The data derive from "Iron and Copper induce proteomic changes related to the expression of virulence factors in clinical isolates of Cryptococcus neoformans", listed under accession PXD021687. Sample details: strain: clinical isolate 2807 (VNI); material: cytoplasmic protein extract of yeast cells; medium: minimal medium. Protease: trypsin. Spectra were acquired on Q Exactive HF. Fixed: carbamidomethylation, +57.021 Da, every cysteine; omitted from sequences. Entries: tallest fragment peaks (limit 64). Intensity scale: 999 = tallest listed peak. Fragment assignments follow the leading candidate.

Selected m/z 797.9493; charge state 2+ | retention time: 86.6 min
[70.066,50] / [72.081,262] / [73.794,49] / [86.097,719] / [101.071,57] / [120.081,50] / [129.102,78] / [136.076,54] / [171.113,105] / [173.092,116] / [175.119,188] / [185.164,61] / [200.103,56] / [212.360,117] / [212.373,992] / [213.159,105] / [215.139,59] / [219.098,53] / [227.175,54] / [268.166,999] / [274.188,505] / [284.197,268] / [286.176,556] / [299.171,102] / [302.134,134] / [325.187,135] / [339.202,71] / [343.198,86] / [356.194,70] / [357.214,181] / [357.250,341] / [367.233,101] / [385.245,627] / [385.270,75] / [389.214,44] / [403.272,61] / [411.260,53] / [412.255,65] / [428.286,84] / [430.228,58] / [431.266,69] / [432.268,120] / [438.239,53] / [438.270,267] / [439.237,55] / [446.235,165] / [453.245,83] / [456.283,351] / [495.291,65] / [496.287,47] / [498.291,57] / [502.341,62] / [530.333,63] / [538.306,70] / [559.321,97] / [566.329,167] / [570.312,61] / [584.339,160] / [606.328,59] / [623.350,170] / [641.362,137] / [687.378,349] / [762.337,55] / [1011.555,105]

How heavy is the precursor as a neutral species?
Mass (neutral) 1593.884 Da, computed as (m/z − 1.00728) × 2.

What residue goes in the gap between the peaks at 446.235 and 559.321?
A difference of 113.086 is observed; it matches leucine or isoleucine (L/I), residue mass 113.084.

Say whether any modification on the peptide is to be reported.
None.

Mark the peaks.
175.119 [y1 +R], 274.188 [y2 +V], 389.214 [y3 +D], 446.235 [y4 +G], 559.321 [y5 +L], 687.378 [y7 +GA], 1011.555 [y11], 570.312 [y12++ +Q], 173.092 [b2 +AT], 286.176 [b3 +I], 385.245 [b4 +V], 456.283 [b5 +A], 584.339 [b6 +Q], 641.362 [b7 +G], 268.166 [b3-H2O], 367.233 [b4-H2O], 438.270 [b5-H2O], 566.329 [b6-H2O], 623.350 [b7-H2O], 357.250 [a4], 428.286 [a5], 171.113 [int. VA], 185.164 [int. IV-CO], 200.103 [int. AQ], 213.159 [int. IV], 215.139 [int. TI], 284.197 [int. IVA], 299.171 [int. VAQ], 325.187 [int. GPGL], 356.194 [int. VAQG], 412.255 [int. IVAQ], 70.066 [Imm-P], 72.081 [Imm-V], 86.097 [Imm-L/I], 101.071 [Imm-Q]

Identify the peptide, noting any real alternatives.
ATIVAQGPGLGALGDVR
Confidence: 0.99

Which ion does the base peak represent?
The signal at m/z 268.166 is annotated b3-H2O: the first 3 residues (ATI), charge 1+ after loss of water.

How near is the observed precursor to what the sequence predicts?
Since the calculated m/z is 797.9492, the error works out to +0.1 ppm.

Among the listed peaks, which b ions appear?
b2, b3, b4, b5, b6 and b7.